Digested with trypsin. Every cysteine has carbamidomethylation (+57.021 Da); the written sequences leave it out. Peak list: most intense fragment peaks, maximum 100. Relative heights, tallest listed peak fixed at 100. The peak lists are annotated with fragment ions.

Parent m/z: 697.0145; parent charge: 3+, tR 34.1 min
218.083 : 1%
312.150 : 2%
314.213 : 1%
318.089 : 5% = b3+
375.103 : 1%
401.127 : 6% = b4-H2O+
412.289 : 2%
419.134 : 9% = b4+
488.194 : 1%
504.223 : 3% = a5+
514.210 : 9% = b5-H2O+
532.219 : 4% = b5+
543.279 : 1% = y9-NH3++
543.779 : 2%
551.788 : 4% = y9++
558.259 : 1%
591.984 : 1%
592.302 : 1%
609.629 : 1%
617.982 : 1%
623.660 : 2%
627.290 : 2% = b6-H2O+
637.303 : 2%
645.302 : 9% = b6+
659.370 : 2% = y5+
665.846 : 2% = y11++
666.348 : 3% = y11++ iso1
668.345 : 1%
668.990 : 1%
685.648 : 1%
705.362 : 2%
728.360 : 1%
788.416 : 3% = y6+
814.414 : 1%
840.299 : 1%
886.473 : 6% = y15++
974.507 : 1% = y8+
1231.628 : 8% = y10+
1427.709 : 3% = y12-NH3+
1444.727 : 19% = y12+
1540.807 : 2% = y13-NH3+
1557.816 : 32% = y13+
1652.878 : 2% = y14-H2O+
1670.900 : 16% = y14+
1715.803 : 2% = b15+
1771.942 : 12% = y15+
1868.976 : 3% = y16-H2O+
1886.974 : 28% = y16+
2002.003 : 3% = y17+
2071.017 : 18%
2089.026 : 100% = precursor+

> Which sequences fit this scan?
SDDTLLNVEKGEEERLNK
Probability correct: 0.99
Close rivals: none

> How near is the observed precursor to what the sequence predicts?
The calculated m/z equals 697.0184; accordingly, the error equals -5.7 ppm.

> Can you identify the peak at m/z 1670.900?
Ion y14+ is the peak at m/z 1670.900: the last 14 residues (LLNVEKGEEERLNK), charge 1+.